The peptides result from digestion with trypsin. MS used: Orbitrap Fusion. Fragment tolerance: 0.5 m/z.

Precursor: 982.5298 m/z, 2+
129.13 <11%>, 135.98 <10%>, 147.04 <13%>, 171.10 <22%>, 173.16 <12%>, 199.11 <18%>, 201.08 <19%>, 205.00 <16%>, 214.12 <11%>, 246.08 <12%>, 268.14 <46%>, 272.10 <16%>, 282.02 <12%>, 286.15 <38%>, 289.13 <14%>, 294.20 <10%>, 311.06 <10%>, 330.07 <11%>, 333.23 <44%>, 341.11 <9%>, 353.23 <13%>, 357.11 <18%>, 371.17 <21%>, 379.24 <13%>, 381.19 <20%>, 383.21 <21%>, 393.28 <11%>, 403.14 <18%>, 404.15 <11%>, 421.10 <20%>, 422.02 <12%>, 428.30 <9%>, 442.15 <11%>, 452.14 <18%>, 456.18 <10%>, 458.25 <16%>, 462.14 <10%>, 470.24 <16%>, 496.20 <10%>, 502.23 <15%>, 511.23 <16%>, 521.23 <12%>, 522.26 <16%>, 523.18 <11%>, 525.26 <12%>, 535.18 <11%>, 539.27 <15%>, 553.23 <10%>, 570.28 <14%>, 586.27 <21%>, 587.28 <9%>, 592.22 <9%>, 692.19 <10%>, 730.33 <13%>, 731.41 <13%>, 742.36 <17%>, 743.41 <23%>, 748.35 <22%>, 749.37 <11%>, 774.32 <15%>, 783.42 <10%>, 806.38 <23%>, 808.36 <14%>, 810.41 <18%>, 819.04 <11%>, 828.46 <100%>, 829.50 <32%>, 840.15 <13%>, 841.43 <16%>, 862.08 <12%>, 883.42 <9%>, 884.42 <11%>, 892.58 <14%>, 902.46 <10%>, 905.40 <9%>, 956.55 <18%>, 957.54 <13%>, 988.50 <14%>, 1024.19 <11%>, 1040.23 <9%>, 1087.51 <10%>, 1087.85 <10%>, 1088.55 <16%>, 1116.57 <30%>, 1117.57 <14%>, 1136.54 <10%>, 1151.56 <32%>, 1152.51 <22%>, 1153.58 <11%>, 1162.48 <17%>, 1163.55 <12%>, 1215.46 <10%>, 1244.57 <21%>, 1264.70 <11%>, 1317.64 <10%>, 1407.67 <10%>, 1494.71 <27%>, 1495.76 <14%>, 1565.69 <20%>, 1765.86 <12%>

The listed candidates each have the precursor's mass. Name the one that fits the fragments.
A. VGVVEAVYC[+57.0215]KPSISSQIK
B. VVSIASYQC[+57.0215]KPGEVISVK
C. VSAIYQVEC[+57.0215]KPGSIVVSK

Which one? B, VVSIASYQC[+57.0215]KPGEVISVK.

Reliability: 99%
Marked peaks:
  129.13 y1-H2O
  135.98 Y immonium
  147.04 y1
  171.10 a2
  199.11 b2
  246.08 y2
  268.14 b3-H2O
  286.15 b3
  333.23 y3
  371.17 a4
  381.19 b4-H2O
  428.30 y4-H2O
  470.24 b5
  539.27 b6-H2O
  731.41 y7
  783.42 y14^2
  810.41 y8-H2O
  828.46 y8
  829.50 y8 M+1
  840.15 y15^2
  883.42 y16^2
  956.55 y9
  957.54 y9 M+1
  1116.57 y10
  1117.57 y10 M+1
  1136.54 b10
  1244.57 y11
  1407.67 y12
  1494.71 y13
  1495.76 y13 M+1
  1565.69 y14
  1765.86 y16